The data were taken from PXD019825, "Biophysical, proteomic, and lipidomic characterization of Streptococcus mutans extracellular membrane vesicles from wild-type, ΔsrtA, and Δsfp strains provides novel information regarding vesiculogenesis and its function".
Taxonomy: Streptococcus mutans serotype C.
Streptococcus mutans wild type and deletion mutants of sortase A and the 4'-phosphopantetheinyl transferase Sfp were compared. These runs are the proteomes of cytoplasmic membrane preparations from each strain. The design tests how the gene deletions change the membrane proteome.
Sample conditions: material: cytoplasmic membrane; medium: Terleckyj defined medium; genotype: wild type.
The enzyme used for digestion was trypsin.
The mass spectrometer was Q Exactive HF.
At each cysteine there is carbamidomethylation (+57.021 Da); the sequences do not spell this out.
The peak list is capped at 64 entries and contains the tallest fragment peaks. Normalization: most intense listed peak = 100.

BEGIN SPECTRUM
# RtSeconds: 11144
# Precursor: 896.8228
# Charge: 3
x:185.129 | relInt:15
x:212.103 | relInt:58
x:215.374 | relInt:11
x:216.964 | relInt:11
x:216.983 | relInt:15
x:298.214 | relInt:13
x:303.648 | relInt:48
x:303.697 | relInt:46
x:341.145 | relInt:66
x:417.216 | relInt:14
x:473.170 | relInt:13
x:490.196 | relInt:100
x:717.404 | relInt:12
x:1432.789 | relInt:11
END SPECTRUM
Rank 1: LALSYATATVLKEALALLGVEAPNEM
Conf.: low, 60%
Could also be: something unlisted (low, 40%)
Precursor neutral mass: 2687.447 Da
Assigned peaks: 490.196 is y4, 185.129 is b2, 298.214 is b3, 1432.789 is b14, 473.170 is y4-17, 341.145 is int PNE